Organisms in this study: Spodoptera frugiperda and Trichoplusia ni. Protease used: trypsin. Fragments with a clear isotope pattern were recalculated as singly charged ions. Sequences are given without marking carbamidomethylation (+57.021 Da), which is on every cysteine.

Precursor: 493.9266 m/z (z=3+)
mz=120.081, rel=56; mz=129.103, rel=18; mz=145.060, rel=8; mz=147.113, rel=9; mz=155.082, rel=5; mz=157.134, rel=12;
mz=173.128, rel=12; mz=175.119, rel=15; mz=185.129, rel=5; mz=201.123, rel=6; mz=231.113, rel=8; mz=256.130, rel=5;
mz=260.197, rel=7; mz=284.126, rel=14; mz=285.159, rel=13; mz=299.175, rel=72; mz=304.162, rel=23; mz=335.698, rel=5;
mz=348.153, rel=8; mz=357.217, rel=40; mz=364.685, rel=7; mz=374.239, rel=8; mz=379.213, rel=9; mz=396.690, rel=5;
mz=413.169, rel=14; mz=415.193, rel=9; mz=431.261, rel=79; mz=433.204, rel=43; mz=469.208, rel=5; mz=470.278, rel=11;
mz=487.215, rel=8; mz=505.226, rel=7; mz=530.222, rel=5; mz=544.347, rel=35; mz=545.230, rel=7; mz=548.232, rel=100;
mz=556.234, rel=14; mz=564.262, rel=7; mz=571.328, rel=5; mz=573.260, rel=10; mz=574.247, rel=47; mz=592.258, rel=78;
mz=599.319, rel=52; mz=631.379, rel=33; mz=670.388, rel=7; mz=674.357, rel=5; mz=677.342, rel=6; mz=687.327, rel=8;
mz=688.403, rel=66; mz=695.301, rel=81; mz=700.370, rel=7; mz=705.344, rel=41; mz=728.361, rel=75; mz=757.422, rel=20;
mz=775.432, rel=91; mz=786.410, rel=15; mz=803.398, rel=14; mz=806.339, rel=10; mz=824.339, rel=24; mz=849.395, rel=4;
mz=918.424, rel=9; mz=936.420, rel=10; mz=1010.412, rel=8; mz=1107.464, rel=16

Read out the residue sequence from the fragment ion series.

Taking the precursor at m/z 493.9266 with its charge of 3+, we get a neutral mass of 1478.758 Da.

y ions: C-terminus first, starting mass water plus a proton (19.018):
y1 147.113: +128.095 = K
y2 260.197: +113.084 = L/I
y3 374.239: +114.042 = N
y4 431.261: +57.022 = G
y5 544.347: +113.086 = L/I
y6 631.379: +87.032 = S
y7 688.403: +57.024 = G
y8 775.432: +87.029 = S
Final y -> MH+: 704.33 = an open gap

The b series is read from the N-terminus and starts from a proton (1.007):
b? 505.226: +504.219 = an open gap
b? 592.258: +87.032 = S
b? 705.344: +113.086 = L/I
b? 849.395: +144.051 = a gap that could be G + S
b? 936.420: +87.025 = S

Together the steps give [504.219 Da]SLSGSLGNLK, with each open stretch written as its mass. Mass does not tell L from I, so L stands for either.

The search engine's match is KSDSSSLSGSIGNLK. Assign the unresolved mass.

Gap 504.219 -> KSDSS (504.218)
The peptide's calculated mass is 1478.758 Da.

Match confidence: 0.99
Peak annotations: {"y1-H2O": 129.10, "internal SG": 145.06, "y1": 147.11, "internal SL-CO": 173.13, "internal SL": 201.12, "y2": 260.20, "y7-H2O²⁺": 335.70, "y3-NH3": 357.22, "y3": 374.24, "y8-H2O²⁺": 379.21, "b8²⁺": 396.69, "y4": 431.26, "b5-H2O": 487.22, "b5": 505.23, "y5": 544.35, "a6": 564.26, "b6-H2O": 574.25, "b6": 592.26, "y6": 631.38, "y7-H2O": 670.39, "b7-H2O": 687.33, "y7": 688.40, "b7": 705.34, "y8-H2O": 757.42, "y8": 775.43, "b9": 849.40, "b10-H2O": 918.42, "b10": 936.42}